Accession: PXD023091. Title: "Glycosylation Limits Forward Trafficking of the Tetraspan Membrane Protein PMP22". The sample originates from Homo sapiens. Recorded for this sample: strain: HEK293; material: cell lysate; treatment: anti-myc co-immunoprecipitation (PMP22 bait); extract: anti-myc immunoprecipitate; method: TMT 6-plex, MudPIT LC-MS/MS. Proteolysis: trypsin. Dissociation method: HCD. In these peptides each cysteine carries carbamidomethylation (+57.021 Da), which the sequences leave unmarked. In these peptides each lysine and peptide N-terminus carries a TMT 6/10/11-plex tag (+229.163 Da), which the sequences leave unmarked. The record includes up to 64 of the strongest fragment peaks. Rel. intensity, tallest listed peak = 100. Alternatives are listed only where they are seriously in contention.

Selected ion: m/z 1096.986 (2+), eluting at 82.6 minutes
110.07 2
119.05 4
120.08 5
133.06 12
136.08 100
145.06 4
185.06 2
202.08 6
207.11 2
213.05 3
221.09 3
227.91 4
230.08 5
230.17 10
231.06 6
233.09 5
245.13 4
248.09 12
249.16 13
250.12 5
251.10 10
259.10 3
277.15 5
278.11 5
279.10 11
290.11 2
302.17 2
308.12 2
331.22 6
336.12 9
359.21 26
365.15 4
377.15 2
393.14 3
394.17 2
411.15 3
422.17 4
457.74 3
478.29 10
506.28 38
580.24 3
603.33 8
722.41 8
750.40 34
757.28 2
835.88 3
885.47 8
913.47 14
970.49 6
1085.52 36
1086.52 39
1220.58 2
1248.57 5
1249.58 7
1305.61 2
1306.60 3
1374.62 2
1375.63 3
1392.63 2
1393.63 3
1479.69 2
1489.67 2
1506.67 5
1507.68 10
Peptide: EFPFYGDYGSNYLYDN
Estimated confidence: high, 99%
Other candidates: n/a
Monoisotopic mass: 2191.9578 Da
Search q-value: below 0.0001
Order not fixed by the main ion series: Y12-L13
Assignments: 120.08: immonium F, 133.06: y(1), 136.08: immonium Y, 145.06: internal GS, 202.08: internal SN, 221.09: internal YG, 230.08: y(2)-18, 230.17: whole tag, 231.06: y(2)-17, 245.13: internal FP, 248.09: y(2), 249.16: internal YL-28, 250.12: internal NY-28, 251.10: internal DY-28, 259.10: internal GSN, 277.15: internal YL, 278.11: internal NY, 279.10: internal DY, 290.11: internal YGS-18, 308.12: internal YGS, 331.22: a(1), 336.12: internal YGD, 359.21: b(1), 365.15: internal SNY, 393.14: y(3)-18, 411.15: y(3), 422.17: internal YGSN, 478.29: a(2), 506.28: b(2), 580.24: internal PFYGD, 603.33: b(3), 722.41: a(4), 750.40: b(4), 885.47: a(5), 913.47: b(5), 970.49: b(6), 1085.52: b(7), 1086.52: b(7) M+1, 1220.58: a(8), 1248.57: b(8), 1249.58: b(8) M+1, 1305.61: b(9), 1306.60: b(9) M+1, 1374.62: b(10)-18, 1375.63: b(10)-18 M+1, 1392.63: b(10), 1393.63: b(10) M+1, 1506.67: b(11)